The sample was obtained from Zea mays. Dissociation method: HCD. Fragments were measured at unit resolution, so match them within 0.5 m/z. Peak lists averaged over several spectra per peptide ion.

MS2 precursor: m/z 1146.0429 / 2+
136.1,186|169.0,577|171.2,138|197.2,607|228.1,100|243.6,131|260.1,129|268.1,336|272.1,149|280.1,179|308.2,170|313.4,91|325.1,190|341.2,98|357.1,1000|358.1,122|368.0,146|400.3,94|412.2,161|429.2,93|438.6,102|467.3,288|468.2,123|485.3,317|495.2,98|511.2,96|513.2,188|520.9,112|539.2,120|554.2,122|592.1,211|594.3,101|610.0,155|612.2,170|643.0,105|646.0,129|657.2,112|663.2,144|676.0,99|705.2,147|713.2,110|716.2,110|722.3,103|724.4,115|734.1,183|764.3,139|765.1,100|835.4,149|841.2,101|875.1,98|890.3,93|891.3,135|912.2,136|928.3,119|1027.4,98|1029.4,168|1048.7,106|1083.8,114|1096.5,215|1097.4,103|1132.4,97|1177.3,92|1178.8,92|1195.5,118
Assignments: y3 +VAA (260.1), y4 +P (357.1), y5 +Q (485.3), y12 (1096.5), b5 (592.1), b6 +A (663.2), b7 +A (734.1), b12 (1195.5), b7-H2O (716.2), b12-H2O (1177.3), y4 iso1 (358.1), y12 iso1 (1097.4)
Potential peptides: {"YDQNAAATGDSTPSGTGLVQPVAA": "90%"}
Modifications: none | Monoisotopic mass: 2290.0713 Da | Bonds covered: 7 of 23 | Order not shown by the fragments: Y1-A5, T8-T12, P13-V19, V22-A24